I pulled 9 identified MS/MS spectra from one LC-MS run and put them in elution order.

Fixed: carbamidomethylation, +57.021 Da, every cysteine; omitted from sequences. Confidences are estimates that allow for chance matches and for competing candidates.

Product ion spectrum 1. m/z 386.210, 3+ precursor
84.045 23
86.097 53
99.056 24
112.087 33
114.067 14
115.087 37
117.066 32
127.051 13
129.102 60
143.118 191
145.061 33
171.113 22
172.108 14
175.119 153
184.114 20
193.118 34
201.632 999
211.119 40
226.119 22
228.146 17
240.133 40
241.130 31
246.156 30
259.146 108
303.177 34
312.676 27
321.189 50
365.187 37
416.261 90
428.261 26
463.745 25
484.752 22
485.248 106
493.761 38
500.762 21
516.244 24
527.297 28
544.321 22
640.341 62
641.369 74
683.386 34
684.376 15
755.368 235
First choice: GITRPDDARR [very strong, 98%]
Formula: C46H81N19O16; Theoretical neutral mass: 1155.6109 Da; Protein match: FMN-dependent alpha-hydroxy acid dehydrogenase (FRAAL3579, Q0RJT8); Residues the ladder does not order: G1-I2, T3-R4, P5-D6, A8-R9
Fragment assignments: L/I immonium (86.097), R-NH3 immonium (112.087), a2 (143.118), b2 (171.113), y1 (175.119), y3-NH3²⁺ (193.118), y3²⁺ (201.632), int. AR (228.146), y4²⁺ (259.146), y6²⁺ (365.187), b4 (428.261), y8-H2O²⁺ (484.752), y8-NH3²⁺ (485.248), y8²⁺ (493.761), b6 (640.341), b7 (755.368)

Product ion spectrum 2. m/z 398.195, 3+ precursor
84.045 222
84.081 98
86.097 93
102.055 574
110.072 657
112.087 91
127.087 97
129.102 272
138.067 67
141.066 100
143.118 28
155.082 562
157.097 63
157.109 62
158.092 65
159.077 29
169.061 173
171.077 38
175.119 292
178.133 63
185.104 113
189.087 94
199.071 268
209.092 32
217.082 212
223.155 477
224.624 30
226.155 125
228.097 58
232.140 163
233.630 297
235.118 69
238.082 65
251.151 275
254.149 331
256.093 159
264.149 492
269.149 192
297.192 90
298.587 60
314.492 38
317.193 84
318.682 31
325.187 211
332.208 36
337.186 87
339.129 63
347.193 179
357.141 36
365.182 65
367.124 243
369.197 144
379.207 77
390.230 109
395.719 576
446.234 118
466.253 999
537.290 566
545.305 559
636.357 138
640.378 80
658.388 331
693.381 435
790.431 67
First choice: EGSEPGVAPHGR [very strong, 99%]
Formula: C49H77N17O18; Theoretical neutral mass: 1191.5632 Da; Protein match: biotin--[biotin carboxyl-carrier protein] ligase (FRAAL1213, Q0RRE5); Residues the ladder does not order: E1-E4
Fragment assignments: E-H2O immonium (84.045), a1 (102.055), H immonium (110.072), R-NH3 immonium (112.087), int. PG-CO (127.087), int. GV-CO (129.102), int. PG (155.082), int. GV (157.097), y1-H2O (157.109), y1-NH3 (158.092), a2 (159.077), b2-H2O (169.061), y1 (175.119), y3²⁺ (185.104), int. SE-CO (189.087), int. SE-H2O (199.071), int. SE (217.082), y2 (232.140), y4²⁺ (233.630), int. PH (235.118), int. PGV (254.149), b3-H2O (256.093), y5²⁺ (269.149), y6²⁺ (318.682), int. PGVA (325.187), y7²⁺ (347.193), y3 (369.197), y8²⁺ (395.719), y4 (466.253), y5 (537.290), y6 (636.357), y7 (693.381), y8 (790.431)
Further peaks fit a co-eluting peptide: HLVEAAR [z=2] - b2 (251.151), y3 (317.193), y4 (446.234), y5 (545.305), y6 (658.388)

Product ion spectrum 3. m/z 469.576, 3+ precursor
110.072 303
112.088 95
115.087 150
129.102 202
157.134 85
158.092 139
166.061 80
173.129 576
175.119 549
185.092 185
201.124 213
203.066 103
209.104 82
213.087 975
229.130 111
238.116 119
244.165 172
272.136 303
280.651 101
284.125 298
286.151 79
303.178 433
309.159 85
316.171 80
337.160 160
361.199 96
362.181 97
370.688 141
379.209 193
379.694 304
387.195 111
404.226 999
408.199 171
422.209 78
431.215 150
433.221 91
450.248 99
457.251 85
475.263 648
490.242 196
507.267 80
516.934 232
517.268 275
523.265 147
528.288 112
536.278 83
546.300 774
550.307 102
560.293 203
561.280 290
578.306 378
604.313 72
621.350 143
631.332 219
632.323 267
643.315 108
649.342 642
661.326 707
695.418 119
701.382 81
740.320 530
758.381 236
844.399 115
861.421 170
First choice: QIHAGAAPDAATGAR [very strong, 99%]
Formula: C58H95N21O20; Theoretical neutral mass: 1405.7062 Da; Protein match: O-acetylhomoserine sulfhydrylase (metY, Q0RGA5); Residues the ladder does not order: Q1-H3, G13-A14
Fragment assignments: H immonium (110.072), R-NH3 immonium (112.088), y1-NH3 (158.092), y1 (175.119), int. PD-CO (185.092), int. HA (209.104), int. PD (213.087), y2-NH3 (229.130), b6-H2O²⁺ (280.651), int. APD (284.125), y3-NH3 (286.151), y3 (303.178), b7-H2O²⁺ (316.171), int. HAGA (337.160), b3-H2O (361.199), b3-NH3 (362.181), y8-H2O²⁺ (370.688), b3 (379.209), y8²⁺ (379.694), y4-NH3 (387.195), y4 (404.226), b9-H2O²⁺ (422.209), b9²⁺ (431.215), b4-NH3 (433.221), b4 (450.248), y5-H2O (457.251), y5 (475.263), b5-NH3 (490.242), b5 (507.267), y6-H2O (528.288), y6 (546.300), a6 (550.307), b6-H2O (560.293), b6-NH3 (561.280), b6 (578.306), a7 (621.350), b7-H2O (631.332), y7-H2O (643.315), b7 (649.342), y7 (661.326), y8 (758.381), b9-NH3 (844.399), b9 (861.421)

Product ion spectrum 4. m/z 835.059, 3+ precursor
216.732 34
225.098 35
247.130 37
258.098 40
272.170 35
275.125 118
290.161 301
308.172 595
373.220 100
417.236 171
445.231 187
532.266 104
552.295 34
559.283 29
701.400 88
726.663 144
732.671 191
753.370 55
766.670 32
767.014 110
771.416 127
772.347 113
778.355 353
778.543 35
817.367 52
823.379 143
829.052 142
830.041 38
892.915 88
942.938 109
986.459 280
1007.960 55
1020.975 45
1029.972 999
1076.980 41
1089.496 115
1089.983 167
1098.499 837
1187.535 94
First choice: GIHHSSTDYSTIGSSSGNRGETPR [strong, 90%]
Formula: C101H159N35O40; Theoretical neutral mass: 2502.1484 Da; Protein match: Alpha-1,4-glucosidase (aglA, Q0RPN5); Residues the ladder does not order: G1-I2, T7-Y9, S10-R19, G20-E21, P23-R24
Fragment assignments: int. HS (225.098), int. HH-CO (247.130), y2 (272.170), int. HH (275.125), b3-H2O (290.161), b3 (308.172), y3 (373.220), a4 (417.236), b4 (445.231), b5 (532.266), y5 (559.283), y21³⁺ (732.671), y15²⁺ (753.370), y22³⁺ (778.355), parent-H2O³⁺ (829.052), y18²⁺ (942.938), y19²⁺ (986.459), y20²⁺ (1029.972), y21-H2O²⁺ (1089.496), y21-NH3²⁺ (1089.983), y21²⁺ (1098.499), y12-NH3 (1187.535)

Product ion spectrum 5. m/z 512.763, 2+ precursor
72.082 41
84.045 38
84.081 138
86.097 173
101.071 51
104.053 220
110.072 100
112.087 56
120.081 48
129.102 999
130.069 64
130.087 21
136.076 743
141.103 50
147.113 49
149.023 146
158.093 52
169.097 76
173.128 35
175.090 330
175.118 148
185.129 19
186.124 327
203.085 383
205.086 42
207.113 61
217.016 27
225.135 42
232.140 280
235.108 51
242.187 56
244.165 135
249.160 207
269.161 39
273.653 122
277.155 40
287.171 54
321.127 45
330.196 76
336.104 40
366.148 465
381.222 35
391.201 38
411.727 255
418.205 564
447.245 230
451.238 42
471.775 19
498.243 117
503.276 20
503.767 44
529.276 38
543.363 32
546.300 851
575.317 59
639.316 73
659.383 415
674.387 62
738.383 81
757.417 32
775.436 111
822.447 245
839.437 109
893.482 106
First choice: MAYIKGEGR [strong, 90%]
Formula: C44H73N13O13S; Theoretical neutral mass: 1023.5172 Da; Protein match: HIT domain-containing protein (FRAAL2130, Q0RNV7); Residues the ladder does not order: G6-E7
Fragment assignments: E-H2O immonium (84.045), K-NH3 immonium (84.081), L/I immonium (86.097), M immonium (104.053), R-NH3 immonium (112.087), Y immonium (136.076), y1-NH3 (158.093), a2 (175.090), y1 (175.118), int. KG (186.124), b2 (203.085), int. AY-CO (207.113), y2 (232.140), int. AY (235.108), int. IK (242.187), int. YI-CO (249.160), y5²⁺ (273.653), int. YI (277.155), y6²⁺ (330.196), b3 (366.148), y7²⁺ (411.727), y4 (418.205), y8²⁺ (447.245), y5-NH3 (529.276), y5 (546.300), y6 (659.383), y7 (822.447), y8 (893.482)

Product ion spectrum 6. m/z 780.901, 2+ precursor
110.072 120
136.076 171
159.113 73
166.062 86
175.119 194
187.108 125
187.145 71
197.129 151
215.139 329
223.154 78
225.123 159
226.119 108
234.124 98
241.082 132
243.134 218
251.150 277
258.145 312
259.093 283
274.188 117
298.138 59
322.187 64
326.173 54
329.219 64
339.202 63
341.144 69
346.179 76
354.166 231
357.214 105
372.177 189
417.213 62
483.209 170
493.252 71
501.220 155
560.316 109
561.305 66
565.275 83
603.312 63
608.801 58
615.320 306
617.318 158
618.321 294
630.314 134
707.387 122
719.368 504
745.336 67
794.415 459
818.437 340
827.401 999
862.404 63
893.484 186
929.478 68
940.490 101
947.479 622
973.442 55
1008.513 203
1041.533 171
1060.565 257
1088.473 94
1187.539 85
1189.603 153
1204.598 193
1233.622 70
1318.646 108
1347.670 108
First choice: SVAVYTIPDGSPAAGR [strong, 90%]
Formula: C68H109N19O23; Theoretical neutral mass: 1559.7944 Da; Protein match: endopeptidase La (FRAAL6029, Q0RD21); Residues the ladder does not order: S1-V2, P8-D9, G10-G15
Fragment assignments: Y immonium (136.076), a2 (159.113), y1 (175.119), b2 (187.108), b3 (258.145), int. IPD (326.173), a4 (329.219), b4-H2O (339.202), b4 (357.214), b6-H2O (603.312), y7 (615.320), y9 (827.401), y10 (940.490), y11 (1041.533), y12 (1204.598)
Further peaks fit a co-eluting peptide: ELEEIEVTGGTEVR [z=2] - b2 (243.134), y2 (274.188), b3 (372.177), b4 (501.220), y6 (618.321), y7 (719.368), y8 (818.437), y9 (947.479), y10 (1060.565), y11 (1189.603), y12 (1318.646)

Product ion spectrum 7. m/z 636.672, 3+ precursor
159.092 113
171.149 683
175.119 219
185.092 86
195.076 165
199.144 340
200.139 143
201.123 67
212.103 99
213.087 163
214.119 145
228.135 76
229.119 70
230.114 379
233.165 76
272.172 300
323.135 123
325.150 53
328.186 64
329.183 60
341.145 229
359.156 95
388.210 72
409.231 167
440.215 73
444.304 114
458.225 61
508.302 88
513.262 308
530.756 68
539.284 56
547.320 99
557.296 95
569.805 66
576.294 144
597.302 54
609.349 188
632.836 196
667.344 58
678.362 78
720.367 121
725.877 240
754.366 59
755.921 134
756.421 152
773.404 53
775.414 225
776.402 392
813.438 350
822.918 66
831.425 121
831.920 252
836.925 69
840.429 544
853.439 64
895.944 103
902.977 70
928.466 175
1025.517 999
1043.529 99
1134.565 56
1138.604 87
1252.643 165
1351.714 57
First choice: VVETQVNLPDGFTVHPR [very strong, 99%]
Formula: C85H134N24O26; Theoretical neutral mass: 1906.9901 Da; Protein match: 2-oxoglutarate dehydrogenase, E1 component (SucA) (sucA, Q0RD67); Residues the ladder does not order: T4-Q5
Fragment assignments: a2 (171.149), y1 (175.119), int. PD-CO (185.092), b2 (199.144), int. QV-CO (200.139), int. TV (201.123), int. TQ-H2O (212.103), int. PD (213.087), int. VN (214.119), int. QV (228.135), int. VE (229.119), int. TQ (230.114), y2 (272.172), b3 (328.186), int. TQV (329.183), int. ETQ-H2O (341.145), int. ETQ (359.156), y3 (409.231), int. NLPD (440.215), int. VETQ (458.225), y4 (508.302), y9²⁺ (513.262), b5-H2O (539.284), b5 (557.296), y10²⁺ (569.805), y5 (609.349), y6 (756.421), y7 (813.438), y8 (928.466), y9 (1025.517), y10 (1138.604), y11 (1252.643), y12 (1351.714)

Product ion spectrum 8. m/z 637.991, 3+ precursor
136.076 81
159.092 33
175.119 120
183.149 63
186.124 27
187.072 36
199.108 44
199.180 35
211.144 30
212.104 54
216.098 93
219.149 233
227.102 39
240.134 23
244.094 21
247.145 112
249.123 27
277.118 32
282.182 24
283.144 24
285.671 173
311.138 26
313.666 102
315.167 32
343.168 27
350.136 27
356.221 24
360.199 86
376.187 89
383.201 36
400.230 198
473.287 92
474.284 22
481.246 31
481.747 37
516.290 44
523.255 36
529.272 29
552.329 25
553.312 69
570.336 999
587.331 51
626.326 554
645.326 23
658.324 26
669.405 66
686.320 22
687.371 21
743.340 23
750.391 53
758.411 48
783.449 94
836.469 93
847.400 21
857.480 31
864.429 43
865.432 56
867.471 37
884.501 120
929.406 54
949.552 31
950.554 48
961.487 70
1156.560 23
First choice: FVEFYGEGVTNVPLANR [very strong, 99%]
Formula: C88H130N22O26; Theoretical neutral mass: 1910.9527 Da; Protein match: Aconitate hydratase A (acnA, Q0RP21); Residues the ladder does not order: F1-V2, E7-G8, A15-N16
Fragment assignments: Y immonium (136.076), y1 (175.119), int. PL-CO (183.149), int. GE (187.072), int. PL (211.144), int. TN (216.098), a2 (219.149), int. GEG (244.094), b2 (247.145), int. EF-CO (249.123), int. EF (277.118), int. PLA (282.182), int. FY-CO (283.144), y5²⁺ (285.671), int. FY (311.138), int. VTN (315.167), int. YGE (350.136), y3 (360.199), b3 (376.187), y4 (473.287), b4 (523.255), y5-NH3 (553.312), y5 (570.336), a5 (658.324), y6 (669.405), b5 (686.320), b6 (743.340), y7 (783.449), y8-NH3 (867.471), y8 (884.501), b8 (929.406)
Further peaks fit a co-eluting peptide: KGIGFYLGLPNYANNLR [z=3] - b2 (186.124), y4 (516.290), y6 (750.391), b8 (836.469), y7 (864.429), b9 (949.552), y8 (961.487)

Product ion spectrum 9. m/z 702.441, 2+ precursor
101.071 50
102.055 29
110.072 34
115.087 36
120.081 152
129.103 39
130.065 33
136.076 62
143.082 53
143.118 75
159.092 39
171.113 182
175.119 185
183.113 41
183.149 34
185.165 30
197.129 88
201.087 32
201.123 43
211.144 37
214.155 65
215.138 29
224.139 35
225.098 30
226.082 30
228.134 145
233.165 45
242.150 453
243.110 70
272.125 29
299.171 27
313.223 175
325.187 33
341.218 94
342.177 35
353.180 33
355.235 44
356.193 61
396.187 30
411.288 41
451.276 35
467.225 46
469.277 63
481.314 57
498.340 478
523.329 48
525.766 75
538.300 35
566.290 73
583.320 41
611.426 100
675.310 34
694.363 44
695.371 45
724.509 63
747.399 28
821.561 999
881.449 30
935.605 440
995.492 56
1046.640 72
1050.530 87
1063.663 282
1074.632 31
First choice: LGAVQNPIIPLLR [very strong, 99%]
Formula: C65H114N18O16; Theoretical neutral mass: 1402.8660 Da; Protein match: Cyclohexanecarboxylate-CoA ligase (FRAAL3393, Q0RKC1); Residues the ladder does not order: L1-G2, P10-L12
Fragment assignments: Q immonium (101.071), a2 (143.118), b2 (171.113), y1 (175.119), int. PI-CO (183.149), int. PI (211.144), a3 (214.155), b3-H2O (224.139), int. VQ (228.134), b3 (242.150), int. QN (243.110), int. AVQ (299.171), a4 (313.223), int. NPI (325.187), b4 (341.218), int. VQN (342.177), int. GAVQ (356.193), y7²⁺ (411.288), b5 (469.277), y4-NH3 (481.314), y4 (498.340), b6-NH3 (566.290), b6 (583.320), y5 (611.426), y6 (724.509), y7 (821.561), y8 (935.605), y9-NH3 (1046.640), y9 (1063.663)

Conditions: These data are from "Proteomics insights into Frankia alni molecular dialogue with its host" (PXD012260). The origin of the sample is Frankia alni ACN14a. Conditions of this sample: strain: ACN14a. Digest: trypsin. The measurements were made on Q Exactive.